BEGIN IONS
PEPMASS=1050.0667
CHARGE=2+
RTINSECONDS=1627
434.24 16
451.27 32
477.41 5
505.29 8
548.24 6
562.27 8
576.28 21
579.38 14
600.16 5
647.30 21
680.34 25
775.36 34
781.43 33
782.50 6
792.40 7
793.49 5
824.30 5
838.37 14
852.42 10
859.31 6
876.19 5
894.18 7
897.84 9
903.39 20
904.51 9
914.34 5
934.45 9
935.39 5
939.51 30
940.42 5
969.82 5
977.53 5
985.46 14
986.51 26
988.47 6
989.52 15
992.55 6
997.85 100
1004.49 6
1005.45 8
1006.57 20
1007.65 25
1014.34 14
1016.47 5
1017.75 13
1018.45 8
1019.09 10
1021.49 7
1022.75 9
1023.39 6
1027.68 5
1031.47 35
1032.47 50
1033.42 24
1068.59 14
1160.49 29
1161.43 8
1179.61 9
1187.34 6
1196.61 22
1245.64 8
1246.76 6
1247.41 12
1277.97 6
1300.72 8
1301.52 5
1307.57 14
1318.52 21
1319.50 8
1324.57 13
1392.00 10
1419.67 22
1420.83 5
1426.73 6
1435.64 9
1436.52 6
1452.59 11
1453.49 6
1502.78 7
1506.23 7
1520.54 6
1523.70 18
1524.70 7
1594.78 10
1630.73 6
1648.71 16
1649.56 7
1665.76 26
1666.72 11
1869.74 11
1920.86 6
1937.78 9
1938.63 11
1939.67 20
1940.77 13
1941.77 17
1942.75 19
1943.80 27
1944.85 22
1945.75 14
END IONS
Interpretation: (+304.21)-EAAAQQQESATTQK(+304.21) [99%]
PTMs: a TMTpro tag on the N-terminus and a TMTpro tag on K14; Calculated monoisotopic mass: 2098.1152 Da; Mass error: +1.8 ppm; Explained intensity: 47%; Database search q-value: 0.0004; Measured neutral mass: 2098.119 Da; Stretches of unproven order: none
Annotated peaks:
b1 or y1-NH3	434.24
y1	451.27
b2	505.29
a3	548.24
y2-NH3	562.27
b3	576.28
y2	579.38
b4	647.30
y3	680.34
b5	775.36
y4	781.43
y4 isotope	782.50
y5	852.42
b6	903.39
b6 isotope	904.51
y6	939.51
y6 isotope	940.42
b7	1031.47
y7	1068.59
b8	1160.49
b8 isotope	1161.43
y8	1196.61
b9	1247.41
y9-NH3	1307.57
b10	1318.52
b10 isotope	1319.50
y9	1324.57
b11	1419.67
b11 isotope	1420.83
y10-NH3	1435.64
y10-NH3 isotope	1436.52
y10	1452.59
y10 isotope	1453.49
b12-H2O	1502.78
b12	1520.54
y11	1523.70
y11 isotope	1524.70
y12	1594.78
b13-H2O	1630.73
b13	1648.71
b13 isotope	1649.56
y13	1665.76
y13 isotope	1666.72

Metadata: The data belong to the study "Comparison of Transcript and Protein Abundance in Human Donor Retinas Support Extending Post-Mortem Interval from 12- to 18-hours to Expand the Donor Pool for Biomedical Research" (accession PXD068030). Taxon: Homo sapiens. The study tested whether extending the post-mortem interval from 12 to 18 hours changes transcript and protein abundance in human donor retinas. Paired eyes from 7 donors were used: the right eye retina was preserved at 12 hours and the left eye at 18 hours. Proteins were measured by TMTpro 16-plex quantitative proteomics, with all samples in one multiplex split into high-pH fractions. enzyme=trypsin. For these measurements the instrument was Orbitrap Eclipse and fragmentation was done by CID. MS2 resolution: low (0.5 m/z tolerance).